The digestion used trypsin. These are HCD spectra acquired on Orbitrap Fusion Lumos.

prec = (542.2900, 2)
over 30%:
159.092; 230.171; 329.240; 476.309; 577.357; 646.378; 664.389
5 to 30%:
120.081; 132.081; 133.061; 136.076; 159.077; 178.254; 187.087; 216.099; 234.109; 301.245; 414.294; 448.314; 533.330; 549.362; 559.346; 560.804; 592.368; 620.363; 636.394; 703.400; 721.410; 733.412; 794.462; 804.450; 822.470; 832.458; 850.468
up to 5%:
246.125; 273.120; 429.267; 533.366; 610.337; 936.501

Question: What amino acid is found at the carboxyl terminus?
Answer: The residue is glycine (G).

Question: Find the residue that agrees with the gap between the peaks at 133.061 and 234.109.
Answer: The difference is 101.048, which corresponds to threonine (T), residue mass 101.048.

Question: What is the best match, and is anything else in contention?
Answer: [TMT6plex]-VFTSWTGG, probability 0.99

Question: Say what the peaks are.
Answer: 133.06 is y2, 234.11 is y3, 329.24 is b1, 476.31 is b2, 577.36 is b3, 664.39 is b4, 850.47 is b5, 216.10 is y3-18, 559.35 is b3-18, 646.38 is b4-18, 832.46 is b5-18, 301.25 is a1, 448.31 is a2, 549.36 is a3, 636.39 is a4, 822.47 is a5, 159.08 is internal TG, 120.08 is Imm-F, 159.09 is Imm-W, 230.17 is cleaved tag

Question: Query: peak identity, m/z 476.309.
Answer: The ion b2 gives the peak at m/z 476.309; it corresponds to the first 2 residues (VF), charge 1+.